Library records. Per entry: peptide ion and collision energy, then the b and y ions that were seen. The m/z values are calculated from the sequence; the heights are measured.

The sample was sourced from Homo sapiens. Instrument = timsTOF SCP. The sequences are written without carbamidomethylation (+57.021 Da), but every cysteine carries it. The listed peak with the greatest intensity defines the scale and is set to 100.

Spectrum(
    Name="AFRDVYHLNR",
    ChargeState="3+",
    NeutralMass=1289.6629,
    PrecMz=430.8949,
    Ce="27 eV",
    peaks={270.156: (59, "y(4)++"), 289.162: (46, "y(2)"), 351.688: (56, "y(5)++"), 375.214: (19, "b(3)"), 401.222: (19, "y(6)++"), 402.246: (100, "y(3)"), 445.219: (71, "b(7)++"), 490.241: (68, "b(4)"), 536.786: (45, "y(8)++"), 539.305: (73, "y(4)"), 589.309: (45, "b(5)"), 610.320: (29, "y(9)++"), 702.368: (30, "y(5)"), 752.373: (34, "b(6)"), 801.437: (27, "y(6)"), 889.432: (4, "b(7)")}
)

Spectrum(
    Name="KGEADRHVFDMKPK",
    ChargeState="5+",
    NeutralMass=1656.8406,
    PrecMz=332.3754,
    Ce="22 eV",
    peaks={244.166: (21, "y(2)"), 329.169: (100, "b(6)++"), 372.261: (38, "y(3)"), 397.699: (7, "b(7)++"), 447.233: (96, "b(8)++"), 501.230: (65, "b(5)"), 657.331: (64, "b(6)"), 794.390: (59, "b(7)")}
)

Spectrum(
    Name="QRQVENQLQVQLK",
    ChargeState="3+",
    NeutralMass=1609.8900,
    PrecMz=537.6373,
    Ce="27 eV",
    peaks={260.197: (62, "y(2)"), 321.172: (63, "b(5)++"), 378.193: (41, "b(6)++"), 388.255: (39, "y(3)"), 413.226: (45, "b(3)"), 428.766: (58, "y(7)++"), 442.223: (55, "b(7)++"), 485.788: (34, "y(8)++"), 487.324: (53, "y(4)"), 512.294: (45, "b(4)"), 562.794: (54, "b(9)++"), 615.382: (100, "y(5)"), 641.337: (43, "b(5)"), 728.466: (57, "y(6)"), 755.379: (16, "b(6)"), 856.525: (45, "y(7)"), 883.438: (31, "b(7)"), 1099.611: (21, "y(9)")}
)

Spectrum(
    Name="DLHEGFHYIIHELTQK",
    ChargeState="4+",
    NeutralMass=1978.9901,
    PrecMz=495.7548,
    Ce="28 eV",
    peaks={376.219: (33, "y(3)"), 378.206: (84, "y(6)++"), 418.688: (64, "b(7)++"), 489.303: (48, "y(4)"), 500.220: (54, "b(8)++"), 552.241: (76, "b(5)"), 556.762: (76, "b(9)++"), 572.822: (100, "y(9)++"), 613.304: (47, "b(10)++"), 618.346: (43, "y(5)"), 681.833: (94, "b(11)++"), 699.310: (52, "b(6)"), 746.354: (30, "b(12)++"), 755.405: (25, "y(6)"), 836.369: (27, "b(7)"), 868.489: (54, "y(7)")}
)